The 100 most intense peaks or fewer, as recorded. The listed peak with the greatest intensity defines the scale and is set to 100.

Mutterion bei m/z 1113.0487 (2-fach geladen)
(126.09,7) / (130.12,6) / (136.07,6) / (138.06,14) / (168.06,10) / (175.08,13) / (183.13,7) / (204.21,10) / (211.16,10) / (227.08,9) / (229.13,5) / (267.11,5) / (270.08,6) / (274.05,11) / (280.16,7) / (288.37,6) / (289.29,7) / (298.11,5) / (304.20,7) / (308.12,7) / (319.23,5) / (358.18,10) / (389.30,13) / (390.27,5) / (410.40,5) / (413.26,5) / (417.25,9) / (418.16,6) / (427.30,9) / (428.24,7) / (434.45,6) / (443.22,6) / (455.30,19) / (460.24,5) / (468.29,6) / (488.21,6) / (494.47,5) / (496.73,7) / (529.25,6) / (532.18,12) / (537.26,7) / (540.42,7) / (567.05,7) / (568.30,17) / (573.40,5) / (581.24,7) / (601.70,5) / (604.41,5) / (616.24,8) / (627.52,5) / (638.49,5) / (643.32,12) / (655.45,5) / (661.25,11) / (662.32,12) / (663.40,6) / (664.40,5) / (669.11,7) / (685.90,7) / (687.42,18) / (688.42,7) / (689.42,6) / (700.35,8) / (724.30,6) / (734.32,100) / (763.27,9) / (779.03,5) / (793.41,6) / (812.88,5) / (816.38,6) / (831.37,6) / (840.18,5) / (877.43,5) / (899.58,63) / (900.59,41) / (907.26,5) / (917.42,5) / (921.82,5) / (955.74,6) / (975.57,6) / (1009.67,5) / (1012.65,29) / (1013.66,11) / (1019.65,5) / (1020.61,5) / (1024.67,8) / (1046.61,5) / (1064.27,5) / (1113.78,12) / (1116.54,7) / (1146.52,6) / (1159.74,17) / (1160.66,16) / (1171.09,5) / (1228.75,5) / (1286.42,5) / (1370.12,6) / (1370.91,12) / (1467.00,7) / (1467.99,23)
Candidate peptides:
- S(ph)FSLDEPPLFIPDNIATIR (low)
- SFS(ph)LDEPPLFIPDNIATIR (low)
Too few site-determining ions to place the modification firmly.
Organism: Homo sapiens
Precursor neutral mass: 2224.083 Da
Ion assignments under the best match:
175.08	y1
288.37	y2
304.20	b3-H3PO4
389.30	y3
390.27	y3 M+1
417.25	b4-H3PO4
443.22	y4-NH3
460.24	y4
532.18	b5-H3PO4
573.40	y5
661.25	b6-H3PO4
687.42	y6
688.42	y6 M+1
734.32	y13++
899.58	y8
900.59	y8 M+1
1012.65	y9
1013.66	y9 M+1
1159.74	y10
1160.66	y10 M+1
1228.75	b11-H3PO4
1467.00	y13

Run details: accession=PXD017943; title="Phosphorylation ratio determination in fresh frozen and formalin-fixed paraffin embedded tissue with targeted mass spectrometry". Taxon: Homo sapiens. Source instrument: Orbitrap Fusion Lumos. The fragment scans are low resolution (about ±0.5 m/z).